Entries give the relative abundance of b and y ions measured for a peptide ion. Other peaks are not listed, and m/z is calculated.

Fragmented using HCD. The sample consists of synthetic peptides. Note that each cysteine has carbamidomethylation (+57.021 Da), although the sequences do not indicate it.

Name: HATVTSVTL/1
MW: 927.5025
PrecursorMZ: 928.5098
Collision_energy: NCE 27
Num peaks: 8
209.103 39 b2
310.151 25 b3
409.219 51 b4
510.267 43 b5
520.298 5 y5
597.299 35 b6
696.367 100 b7
797.415 68 b8

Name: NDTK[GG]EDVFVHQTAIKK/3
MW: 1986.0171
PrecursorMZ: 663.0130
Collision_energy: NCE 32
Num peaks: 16
147.113 100 y1
230.077 47 b2
275.208 52 y2
331.125 15 b3
413.251 70 y7²⁺
536.319 17 y9²⁺
560.377 28 y5
585.853 40 y10²⁺
643.367 35 y11²⁺
688.435 37 y6
707.888 94 y12²⁺
825.494 90 y7
828.957 43 y13²⁺
879.481 34 y14²⁺
924.562 39 y8
1071.631 29 y9

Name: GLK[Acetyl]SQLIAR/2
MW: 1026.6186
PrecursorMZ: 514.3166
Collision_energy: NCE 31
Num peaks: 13
171.113 10 b2
175.119 7 y1
246.156 14 y2
341.218 22 b3
359.240 12 y3
428.250 2 b4
429.264 21 y7²⁺
472.324 13 y4
485.806 2 y8²⁺
600.383 20 y5
669.393 3 b6
687.415 100 y6
857.520 41 y7

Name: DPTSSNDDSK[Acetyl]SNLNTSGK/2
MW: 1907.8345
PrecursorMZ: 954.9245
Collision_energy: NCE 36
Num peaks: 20
147.113 24 y1
204.134 55 y2
213.087 68 b2
291.166 75 y3
314.135 73 b3
392.214 75 y4
401.167 6 b4
506.257 100 y5
619.341 54 y6
717.269 9 b7
733.384 41 y7
820.416 94 y8
919.328 7 b9
990.521 29 y9
1077.553 46 y10
1192.580 27 y11
1307.607 20 y12
1421.650 9 y13
1508.682 6 y14
1595.714 8 y15

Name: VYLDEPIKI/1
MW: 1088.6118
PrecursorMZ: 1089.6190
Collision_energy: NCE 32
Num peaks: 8
260.197 96 y2
263.139 53 b2
470.334 100 y4
491.250 15 b4
599.376 21 y5
620.293 14 b5
714.403 18 y6
717.345 11 b6

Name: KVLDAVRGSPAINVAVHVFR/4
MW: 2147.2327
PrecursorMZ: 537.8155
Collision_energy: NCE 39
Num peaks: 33
175.119 60 y1
228.171 10 b2
279.661 60 y4²⁺
322.187 25 y2
329.195 15 y5²⁺
341.255 3 b3
364.714 10 y6²⁺
408.240 3 y11³⁺
414.248 7 y7²⁺
421.256 57 y3
441.258 1 b13³⁺
456.282 6 b4
463.775 16 b9²⁺
471.269 7 y8²⁺
512.301 6 b10²⁺
527.319 9 b5
547.819 69 b11²⁺
558.315 100 y4
603.336 4 y17³⁺
604.362 28 b12²⁺
657.383 75 y5
661.383 43 b13²⁺
710.917 3 b14²⁺
728.420 94 y6
827.489 21 y7
846.986 3 y16²⁺
904.500 6 y17²⁺
926.542 3 b9
941.532 32 y8
961.042 3 y18²⁺
1054.616 3 y9
1125.653 1 y10
1207.716 3 b12

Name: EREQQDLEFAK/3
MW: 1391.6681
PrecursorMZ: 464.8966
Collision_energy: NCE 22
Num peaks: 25
147.113 15 y1
183.113 2 y3²⁺
218.150 13 y2
247.634 2 y4²⁺
272.130 8 b4²⁺
286.151 5 b2
304.176 13 y5²⁺
336.159 17 b5²⁺
361.690 5 y6²⁺
365.218 54 y3
393.672 18 b6²⁺
415.194 6 b3
425.719 8 y7²⁺
450.215 5 b7²⁺
494.261 100 y4
514.736 3 b8²⁺
543.252 34 b4
607.345 75 y5
632.320 2 y10²⁺
671.311 8 b5
722.372 89 y6
786.338 23 b6
850.430 11 y7
899.422 2 b7
1028.464 2 b8